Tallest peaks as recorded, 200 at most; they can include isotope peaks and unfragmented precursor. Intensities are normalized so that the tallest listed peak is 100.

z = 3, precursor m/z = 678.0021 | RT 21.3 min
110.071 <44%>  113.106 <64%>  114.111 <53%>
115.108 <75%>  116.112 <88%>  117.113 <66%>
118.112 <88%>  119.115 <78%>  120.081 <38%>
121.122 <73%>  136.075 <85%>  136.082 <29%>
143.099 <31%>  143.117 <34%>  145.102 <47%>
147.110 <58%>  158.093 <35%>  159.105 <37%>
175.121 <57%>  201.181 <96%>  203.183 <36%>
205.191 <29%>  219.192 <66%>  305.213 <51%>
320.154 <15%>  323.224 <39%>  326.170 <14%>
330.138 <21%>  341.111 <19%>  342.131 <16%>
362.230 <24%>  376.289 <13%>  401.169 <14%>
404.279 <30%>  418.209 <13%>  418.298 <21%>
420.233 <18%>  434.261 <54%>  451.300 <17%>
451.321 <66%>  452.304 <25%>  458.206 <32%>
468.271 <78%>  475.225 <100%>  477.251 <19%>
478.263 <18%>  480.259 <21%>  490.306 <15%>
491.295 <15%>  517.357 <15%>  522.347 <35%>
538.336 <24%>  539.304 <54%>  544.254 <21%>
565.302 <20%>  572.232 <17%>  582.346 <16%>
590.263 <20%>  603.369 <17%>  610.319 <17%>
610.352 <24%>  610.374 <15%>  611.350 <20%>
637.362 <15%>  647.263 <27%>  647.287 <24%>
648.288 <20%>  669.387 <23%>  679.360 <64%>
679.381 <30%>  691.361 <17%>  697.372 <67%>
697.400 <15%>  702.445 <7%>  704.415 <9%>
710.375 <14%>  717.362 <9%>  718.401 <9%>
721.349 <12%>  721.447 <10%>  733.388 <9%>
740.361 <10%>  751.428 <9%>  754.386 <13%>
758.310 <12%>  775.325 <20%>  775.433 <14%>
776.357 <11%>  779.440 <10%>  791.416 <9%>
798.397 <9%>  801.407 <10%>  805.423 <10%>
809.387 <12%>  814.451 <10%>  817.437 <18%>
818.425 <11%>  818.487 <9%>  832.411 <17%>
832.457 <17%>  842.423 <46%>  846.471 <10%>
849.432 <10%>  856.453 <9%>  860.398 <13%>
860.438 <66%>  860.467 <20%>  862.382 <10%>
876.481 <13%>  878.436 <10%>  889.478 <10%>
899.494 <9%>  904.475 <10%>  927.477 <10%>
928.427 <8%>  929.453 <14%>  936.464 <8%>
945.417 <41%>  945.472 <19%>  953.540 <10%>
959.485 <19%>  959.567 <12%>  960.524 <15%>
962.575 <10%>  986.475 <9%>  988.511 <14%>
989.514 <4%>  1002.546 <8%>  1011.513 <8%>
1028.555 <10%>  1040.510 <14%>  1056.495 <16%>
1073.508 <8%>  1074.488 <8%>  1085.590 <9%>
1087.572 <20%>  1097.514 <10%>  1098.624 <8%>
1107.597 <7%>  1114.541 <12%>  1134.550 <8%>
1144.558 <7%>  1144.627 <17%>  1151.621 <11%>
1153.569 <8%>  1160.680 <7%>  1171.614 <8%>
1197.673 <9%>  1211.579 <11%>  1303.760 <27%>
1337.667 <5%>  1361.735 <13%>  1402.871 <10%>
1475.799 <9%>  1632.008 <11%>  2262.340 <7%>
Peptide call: [iTRAQ8plex]-YAASYVQGLQGN[Deamidated]GAGDR
Assignment confidence: very high
Modifications: an iTRAQ 8-plex tag on the N-terminus and deamidation on N12 | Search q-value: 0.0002
Peak identities:
m/z 113.106: tag reporter
m/z 114.111: tag reporter
m/z 115.108: tag reporter
m/z 116.112: tag reporter
m/z 117.113: tag reporter
m/z 118.112: tag reporter
m/z 119.115: tag reporter
m/z 121.122: tag reporter
m/z 136.075: imm(Y)
m/z 158.093: y(1)-NH3
m/z 175.121: y(1)
m/z 305.213: intact tag
m/z 330.138: y(3)-NH3
m/z 401.169: y(4)-NH3
m/z 418.209: y(4)
m/z 458.206: y(5)-NH3
m/z 468.271: b(1)
m/z 475.225: y(5)
m/z 539.304: b(2)
m/z 572.232: y(6)-H2O
m/z 582.346: a(3)
m/z 590.263: y(6)
m/z 610.352: b(3)
m/z 647.263: y(7)
m/z 669.387: a(4)
m/z 697.372: b(4)
m/z 758.310: y(8)-NH3
m/z 775.325: y(8)
m/z 842.423: b(5)-H2O
m/z 860.438: b(5)
m/z 945.417: y(10)
m/z 1073.508: y(11)
m/z 1087.572: b(7)

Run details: The sample analysed here came from Arachis hypogaea. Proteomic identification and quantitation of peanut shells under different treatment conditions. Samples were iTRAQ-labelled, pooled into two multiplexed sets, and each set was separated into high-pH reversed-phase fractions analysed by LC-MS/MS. Conditions of this sample: run type: fraction series; material: shell; extract: high-pH reversed-phase peptide fraction; itraq channels: mixed treatment conditions. Protein digestion was performed with trypsin. Which instrument? TripleTOF 5600.